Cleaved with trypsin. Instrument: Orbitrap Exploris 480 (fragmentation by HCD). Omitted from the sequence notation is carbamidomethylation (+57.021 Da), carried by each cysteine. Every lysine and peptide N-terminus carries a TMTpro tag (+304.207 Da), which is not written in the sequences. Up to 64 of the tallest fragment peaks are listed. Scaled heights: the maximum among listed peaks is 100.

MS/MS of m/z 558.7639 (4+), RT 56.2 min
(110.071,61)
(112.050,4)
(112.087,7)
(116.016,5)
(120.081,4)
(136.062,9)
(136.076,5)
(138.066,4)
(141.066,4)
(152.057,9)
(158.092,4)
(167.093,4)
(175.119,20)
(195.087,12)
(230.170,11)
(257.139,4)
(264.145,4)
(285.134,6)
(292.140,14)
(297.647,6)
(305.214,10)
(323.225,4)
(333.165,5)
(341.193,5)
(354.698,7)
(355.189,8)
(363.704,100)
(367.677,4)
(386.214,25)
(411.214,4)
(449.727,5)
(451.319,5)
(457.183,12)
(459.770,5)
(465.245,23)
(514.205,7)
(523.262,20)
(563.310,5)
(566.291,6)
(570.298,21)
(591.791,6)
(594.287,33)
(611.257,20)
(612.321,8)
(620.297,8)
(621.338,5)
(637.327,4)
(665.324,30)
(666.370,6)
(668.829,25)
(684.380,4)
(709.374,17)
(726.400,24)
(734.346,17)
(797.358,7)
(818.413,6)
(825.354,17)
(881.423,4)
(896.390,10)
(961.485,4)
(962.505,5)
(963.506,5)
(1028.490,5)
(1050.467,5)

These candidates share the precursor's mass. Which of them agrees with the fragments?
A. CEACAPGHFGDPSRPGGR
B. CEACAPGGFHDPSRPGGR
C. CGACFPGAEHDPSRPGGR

A: CEACAPGHFGDPSRPGGR. Count the b and y ions that match: 15 for A, 13 for B and 5 for C.

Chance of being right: 99%
Assignments:
110.071 imm(H)
112.087 imm(R-NH3)
120.081 imm(F)
158.092 y1-NH3
167.093 GH-CO internal
175.119 y1
195.087 GH internal
257.139 HF-CO internal
285.134 HF internal
292.140 PGH internal
305.214 cleaved tag
341.193 PSR internal
354.698 y7-H2O++
355.189 y7-NH3++
363.704 y7++
386.214 y4
449.727 y9++
457.183 HFGD internal
465.245 b1
523.262 y10++
566.291 a2
591.791 y11++
594.287 b2
611.257 PGHFGD internal
612.321 y6-NH3
620.297 y12++
637.327 a3
665.324 b3
668.829 y13++
709.374 y7-NH3
726.400 y7
797.358 a4
825.354 b4
881.423 y9-NH3
896.390 b5
1028.490 y10-NH3
1050.467 b7